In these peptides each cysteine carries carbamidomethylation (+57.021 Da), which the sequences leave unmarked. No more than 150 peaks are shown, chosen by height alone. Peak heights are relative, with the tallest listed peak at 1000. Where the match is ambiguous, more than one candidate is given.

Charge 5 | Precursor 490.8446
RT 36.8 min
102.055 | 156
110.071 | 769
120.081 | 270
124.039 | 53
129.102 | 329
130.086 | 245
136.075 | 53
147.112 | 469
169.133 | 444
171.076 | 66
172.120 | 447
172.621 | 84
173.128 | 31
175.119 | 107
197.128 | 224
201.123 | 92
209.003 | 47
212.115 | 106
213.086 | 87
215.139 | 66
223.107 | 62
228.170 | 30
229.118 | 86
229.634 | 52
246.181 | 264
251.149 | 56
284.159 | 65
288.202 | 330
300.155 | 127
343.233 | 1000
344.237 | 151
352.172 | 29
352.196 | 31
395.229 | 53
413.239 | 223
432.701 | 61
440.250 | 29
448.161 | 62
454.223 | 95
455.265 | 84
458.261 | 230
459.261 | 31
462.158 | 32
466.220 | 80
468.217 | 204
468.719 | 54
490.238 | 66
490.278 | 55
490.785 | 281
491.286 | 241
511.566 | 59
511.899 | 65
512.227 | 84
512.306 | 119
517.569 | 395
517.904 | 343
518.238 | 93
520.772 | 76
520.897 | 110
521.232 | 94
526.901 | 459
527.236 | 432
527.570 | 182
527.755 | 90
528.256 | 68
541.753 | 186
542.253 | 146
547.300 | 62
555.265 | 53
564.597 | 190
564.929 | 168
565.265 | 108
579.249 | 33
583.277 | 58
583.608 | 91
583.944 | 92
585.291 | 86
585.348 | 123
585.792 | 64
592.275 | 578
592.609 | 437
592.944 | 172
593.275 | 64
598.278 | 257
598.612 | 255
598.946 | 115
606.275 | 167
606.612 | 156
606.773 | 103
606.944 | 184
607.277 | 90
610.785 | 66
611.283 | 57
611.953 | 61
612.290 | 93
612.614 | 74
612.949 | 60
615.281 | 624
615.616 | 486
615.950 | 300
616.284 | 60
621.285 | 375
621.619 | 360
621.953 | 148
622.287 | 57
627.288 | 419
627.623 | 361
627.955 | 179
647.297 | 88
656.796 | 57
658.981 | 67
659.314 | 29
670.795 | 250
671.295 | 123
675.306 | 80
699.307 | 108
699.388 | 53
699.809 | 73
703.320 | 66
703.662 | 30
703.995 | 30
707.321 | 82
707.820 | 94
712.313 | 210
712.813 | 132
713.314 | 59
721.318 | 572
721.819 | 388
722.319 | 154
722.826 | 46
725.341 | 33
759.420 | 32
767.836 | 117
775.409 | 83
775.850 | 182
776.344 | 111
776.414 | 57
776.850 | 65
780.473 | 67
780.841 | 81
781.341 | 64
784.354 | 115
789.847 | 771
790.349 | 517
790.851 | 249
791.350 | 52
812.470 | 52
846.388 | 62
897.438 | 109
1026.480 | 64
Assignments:
m/z 102.055: Imm-E
m/z 110.071: Imm-H
m/z 120.081: Imm-F
m/z 129.102: y1-18
m/z 130.086: y1-17
m/z 136.075: Imm-Y
m/z 147.112: y1
m/z 169.133: int. PV-28
m/z 172.120: y3^2
m/z 172.621: y3^2 M+1
m/z 173.128: int. SL-28
m/z 197.128: int. PV
m/z 201.123: int. SL
m/z 213.086: int. DP
m/z 215.139: int. LT
m/z 223.107: a2
m/z 228.170: y2-18
m/z 229.118: int. LD
m/z 229.634: y4^2
m/z 246.181: y2
m/z 251.149: int. HL
m/z 343.233: y3
m/z 344.237: y3 M+1
m/z 352.196: int. THL
m/z 432.701: b7^2
m/z 440.250: y4-18
m/z 458.261: y4
m/z 459.261: y4 M+1
m/z 468.217: b8^2
m/z 468.719: b8^2 M+1
m/z 526.901: b13^3
m/z 527.236: b13^3 M+1
m/z 527.570: b13^3 M+2
m/z 541.753: b9^2
m/z 542.253: b9^2 M+1
m/z 547.300: y10-17^2
m/z 564.597: b14^3
m/z 564.929: b14^3 M+1
m/z 565.265: b14^3 M+2
m/z 579.249: b5
m/z 598.278: b15^3
m/z 598.612: b15^3 M+1
m/z 598.946: b15^3 M+2
m/z 606.275: b10^2
m/z 606.773: b10^2 M+1
m/z 607.277: b10^2 M+2
m/z 627.288: b16^3
m/z 627.623: b16^3 M+1
m/z 627.955: b16^3 M+2
m/z 670.795: b11^2
m/z 671.295: b11^2 M+1
m/z 703.320: b18^3
m/z 703.662: b18^3 M+1
m/z 703.995: b18^3 M+2
m/z 712.313: b12-18^2
m/z 712.813: b12-18^2 M+1
m/z 713.314: b12-18^2 M+2
m/z 721.318: b12^2
m/z 721.819: b12^2 M+1
m/z 722.319: b12^2 M+2
m/z 722.826: b12^2 M+3
m/z 759.420: y7
m/z 780.841: b13-18^2
m/z 781.341: b13-18^2 M+1
m/z 789.847: b13^2
m/z 790.349: b13^2 M+1
m/z 790.851: b13^2 M+2
m/z 791.350: b13^2 M+3
m/z 846.388: b14^2
Shortlist: {"SYRGDREAFEETHLTSLDPVK": 0.99}
Elemental formula: C106H164N30O37
Calculated mass: 2449.1874 Da
Explained intensity: 57%
Backbone bonds with an ion: 15 of 20
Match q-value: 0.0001
Precursor neutral mass: 2449.187 Da

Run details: The sample derives from Homo sapiens. Protein digestion was performed with trypsin. How were the spectra acquired? On Q Exactive, using HCD.